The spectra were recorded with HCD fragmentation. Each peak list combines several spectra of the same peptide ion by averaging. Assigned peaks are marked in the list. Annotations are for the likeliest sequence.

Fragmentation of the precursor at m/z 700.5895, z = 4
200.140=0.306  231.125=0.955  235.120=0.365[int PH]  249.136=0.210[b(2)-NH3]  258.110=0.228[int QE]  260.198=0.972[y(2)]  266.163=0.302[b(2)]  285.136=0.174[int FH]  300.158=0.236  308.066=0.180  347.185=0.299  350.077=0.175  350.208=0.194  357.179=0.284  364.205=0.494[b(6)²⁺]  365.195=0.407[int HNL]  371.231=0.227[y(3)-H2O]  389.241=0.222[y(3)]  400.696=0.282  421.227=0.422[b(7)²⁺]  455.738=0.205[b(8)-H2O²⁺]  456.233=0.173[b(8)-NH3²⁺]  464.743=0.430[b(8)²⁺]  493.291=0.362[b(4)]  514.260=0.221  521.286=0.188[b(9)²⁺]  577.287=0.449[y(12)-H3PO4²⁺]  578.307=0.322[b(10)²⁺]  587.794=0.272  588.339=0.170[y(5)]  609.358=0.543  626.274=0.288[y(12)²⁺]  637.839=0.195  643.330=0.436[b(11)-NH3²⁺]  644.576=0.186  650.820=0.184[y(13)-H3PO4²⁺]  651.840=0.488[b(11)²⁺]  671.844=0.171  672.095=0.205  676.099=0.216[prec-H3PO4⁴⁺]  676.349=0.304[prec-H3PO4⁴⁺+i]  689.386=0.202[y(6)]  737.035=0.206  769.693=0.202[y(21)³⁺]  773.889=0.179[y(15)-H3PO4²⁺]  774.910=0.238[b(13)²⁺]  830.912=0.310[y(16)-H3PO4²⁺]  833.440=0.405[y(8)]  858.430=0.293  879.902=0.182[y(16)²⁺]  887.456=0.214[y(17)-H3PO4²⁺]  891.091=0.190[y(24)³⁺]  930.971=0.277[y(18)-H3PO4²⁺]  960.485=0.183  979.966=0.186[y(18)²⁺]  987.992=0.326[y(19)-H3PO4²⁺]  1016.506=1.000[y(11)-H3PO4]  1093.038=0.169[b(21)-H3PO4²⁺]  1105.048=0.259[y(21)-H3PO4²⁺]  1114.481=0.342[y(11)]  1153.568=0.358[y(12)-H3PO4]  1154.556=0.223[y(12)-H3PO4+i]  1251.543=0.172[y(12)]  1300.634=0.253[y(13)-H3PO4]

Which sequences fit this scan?
KHNLPHNSLNFVFHGGS[Phospho]GSTAQEIK
Posterior probability: 95%

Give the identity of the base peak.
The ion y(11)-H3PO4 gives the peak at m/z 1016.506; it corresponds to the last 11 residues (GGSGSTAQEIK), charge 1+ after loss of phosphoric acid.

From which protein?
Fructose-bisphosphate aldolase class 2 (fbaA, P0AB71), residues 252 to 276.

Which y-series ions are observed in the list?
y2, y3, y5, y6, y8, y11, y12, y16, y18, y21 and y24.